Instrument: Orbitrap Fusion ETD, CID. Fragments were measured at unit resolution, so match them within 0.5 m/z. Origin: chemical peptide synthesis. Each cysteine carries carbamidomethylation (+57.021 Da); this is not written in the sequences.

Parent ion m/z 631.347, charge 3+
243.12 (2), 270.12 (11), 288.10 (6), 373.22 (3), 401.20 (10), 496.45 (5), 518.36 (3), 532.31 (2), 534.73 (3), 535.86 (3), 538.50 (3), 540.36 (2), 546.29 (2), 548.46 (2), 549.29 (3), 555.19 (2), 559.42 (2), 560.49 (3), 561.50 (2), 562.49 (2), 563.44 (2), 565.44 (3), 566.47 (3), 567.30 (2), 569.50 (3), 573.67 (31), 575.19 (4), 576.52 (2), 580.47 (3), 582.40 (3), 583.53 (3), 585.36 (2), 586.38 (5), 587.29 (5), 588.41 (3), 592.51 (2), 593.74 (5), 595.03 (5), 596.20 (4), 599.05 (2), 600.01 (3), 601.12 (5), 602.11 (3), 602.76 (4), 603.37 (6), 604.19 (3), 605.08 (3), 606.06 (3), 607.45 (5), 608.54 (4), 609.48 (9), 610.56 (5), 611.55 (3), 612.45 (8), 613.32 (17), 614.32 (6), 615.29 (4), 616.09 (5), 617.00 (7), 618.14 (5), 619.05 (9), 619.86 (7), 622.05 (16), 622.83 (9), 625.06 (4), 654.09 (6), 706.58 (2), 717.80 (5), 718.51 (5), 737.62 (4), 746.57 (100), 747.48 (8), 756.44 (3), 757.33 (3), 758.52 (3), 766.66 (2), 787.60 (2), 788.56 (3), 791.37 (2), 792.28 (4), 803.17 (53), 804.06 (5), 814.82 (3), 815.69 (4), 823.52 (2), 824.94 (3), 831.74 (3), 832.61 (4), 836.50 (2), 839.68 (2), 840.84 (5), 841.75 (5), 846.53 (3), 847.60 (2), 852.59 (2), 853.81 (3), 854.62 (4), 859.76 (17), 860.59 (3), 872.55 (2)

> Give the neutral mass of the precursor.
Neutral mass: 1891.019 Da; formula: (m/z − 1.00728) × 3.

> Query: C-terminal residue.
Arginine, symbol R.

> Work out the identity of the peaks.
270.12: b3-H2O
288.10: b3
401.20: y3 or b4
573.67: y15^3+
586.38: b6
609.48: y10-H2O^2+
746.57: y13^2+ or b14^2+
803.17: y14^2+
859.76: y15^2+ or b16^2+

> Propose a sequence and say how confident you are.
#1 SSLIGQALTEILQHPER - 0.99

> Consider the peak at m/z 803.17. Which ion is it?
The peak at m/z 803.17 comes from y14^2+, that is, the last 14 residues (IGQALTEILQHPER), charge 2+.

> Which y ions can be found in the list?
y14 and y15.